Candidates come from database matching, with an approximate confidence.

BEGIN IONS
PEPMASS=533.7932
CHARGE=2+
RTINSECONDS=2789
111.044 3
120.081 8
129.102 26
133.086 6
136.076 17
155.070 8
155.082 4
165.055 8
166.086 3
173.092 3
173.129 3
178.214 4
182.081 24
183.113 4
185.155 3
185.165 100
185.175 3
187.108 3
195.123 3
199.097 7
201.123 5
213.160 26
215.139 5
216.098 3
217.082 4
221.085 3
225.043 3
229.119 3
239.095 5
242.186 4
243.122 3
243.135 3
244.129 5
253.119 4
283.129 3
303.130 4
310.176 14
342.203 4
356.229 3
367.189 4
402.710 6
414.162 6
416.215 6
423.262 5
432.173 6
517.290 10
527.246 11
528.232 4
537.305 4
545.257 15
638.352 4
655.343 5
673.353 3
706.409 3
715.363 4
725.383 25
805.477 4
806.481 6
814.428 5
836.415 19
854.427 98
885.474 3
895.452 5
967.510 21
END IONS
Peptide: VIESTNLKY
Assignment confidence: 99%
Molecular formula: C48H79N11O16; Monoisotopic mass: 1065.5706 Da; Precursor mass error: +1.1 ppm; Explained intensity: 64%; Bond coverage: 8 of 8; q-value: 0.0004; Protein match: Transformation/transcription domain-associated protein (TRRAP, Q9Y4A5); Species: Homo sapiens; Measured neutral mass: 1065.572 Da; Residues whose order the peaks leave open: none
Assigned peaks: imm. Y 136.08 | y(1) 182.08 | a(2) 185.17 | b(2) 213.16 | int(IE-CO) 215.14 | int(TN) 216.10 | int(ES) 217.08 | int(LK) 242.19 | int(IE) 243.14 | int(STN) 303.13 | y(2) 310.18 | b(3) 342.20 | int(NLK) 356.23 | int(STNL) 416.22 | y(3) 423.26 | int(ESTN) 432.17 | y(4) 537.31 | y(5) 638.35 | y(6) 725.38 | y(7)-H2O 836.42 | y(7) 854.43 | y(8) 967.51

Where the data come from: Sample origin: Homo sapiens. Sample details: extract: HLA-I bound peptides (immunoprecipitation). The analysis was done without digesting the sample with a protease. Spectra from Orbitrap Fusion Lumos, fragmentation method HCD.